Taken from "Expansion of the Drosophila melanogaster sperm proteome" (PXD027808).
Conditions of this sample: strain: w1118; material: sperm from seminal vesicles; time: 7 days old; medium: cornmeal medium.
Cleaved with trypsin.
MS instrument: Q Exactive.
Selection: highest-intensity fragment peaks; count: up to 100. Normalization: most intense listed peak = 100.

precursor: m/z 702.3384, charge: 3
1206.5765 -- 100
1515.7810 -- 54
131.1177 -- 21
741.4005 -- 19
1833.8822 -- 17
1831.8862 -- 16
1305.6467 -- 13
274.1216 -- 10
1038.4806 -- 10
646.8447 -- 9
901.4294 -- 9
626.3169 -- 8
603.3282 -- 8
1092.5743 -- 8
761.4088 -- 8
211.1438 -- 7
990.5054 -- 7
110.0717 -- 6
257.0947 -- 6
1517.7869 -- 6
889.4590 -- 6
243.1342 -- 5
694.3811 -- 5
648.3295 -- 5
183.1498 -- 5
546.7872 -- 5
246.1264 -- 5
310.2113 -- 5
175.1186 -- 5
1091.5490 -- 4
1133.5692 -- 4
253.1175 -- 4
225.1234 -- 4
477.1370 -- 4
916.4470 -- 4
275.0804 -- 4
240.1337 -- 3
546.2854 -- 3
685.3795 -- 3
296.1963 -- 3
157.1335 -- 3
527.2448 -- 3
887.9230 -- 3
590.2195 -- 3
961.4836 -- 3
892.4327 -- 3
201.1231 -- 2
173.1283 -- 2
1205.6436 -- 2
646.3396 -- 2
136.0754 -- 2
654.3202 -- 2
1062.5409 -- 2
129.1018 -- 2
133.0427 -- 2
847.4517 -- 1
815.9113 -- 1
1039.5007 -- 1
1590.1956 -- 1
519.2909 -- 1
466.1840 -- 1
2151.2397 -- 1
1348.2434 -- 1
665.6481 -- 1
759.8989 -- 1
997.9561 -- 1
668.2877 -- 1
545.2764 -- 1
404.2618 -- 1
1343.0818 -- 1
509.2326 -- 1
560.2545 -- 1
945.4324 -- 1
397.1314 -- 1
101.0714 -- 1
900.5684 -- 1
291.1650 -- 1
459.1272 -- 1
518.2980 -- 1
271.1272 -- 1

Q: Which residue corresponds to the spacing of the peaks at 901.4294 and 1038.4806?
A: The peaks are 137.0512 apart, matching histidine (H) with residue mass 137.0589.

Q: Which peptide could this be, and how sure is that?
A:
- LC[Carbamidomethyl]GGSDPIVPAHC[Carbamidomethyl]PVQNQR (near certain)

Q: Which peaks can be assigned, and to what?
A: 101.0714 = imm Q, 110.0717 = imm H, 133.0427 = imm C(cam), 175.1186 = y1, 183.1498 = int PI-CO, 211.1438 = int PI, 246.1264 = a2, 274.1216 = b2, 275.0804 = int C[Carbamidomethyl]GG, 310.2113 = int PIV, 466.1840 = int PAHC[Carbamidomethyl], 545.2764 = y4, 590.2195 = b6, 741.4005 = y6, 815.9113 = y14^2, 901.4294 = y7, 916.4470 = y17^2, 1038.4806 = y8, 1206.5765 = y10, 1305.6467 = y11, 1515.7810 = y13, 1831.8862 = y17
Another precursor seems to contribute: ISLTTQLEDTKR (2+), giving 201.1231 = b2, 404.2618 = y3, 519.2909 = y4, 648.3295 = y5, 761.4088 = y6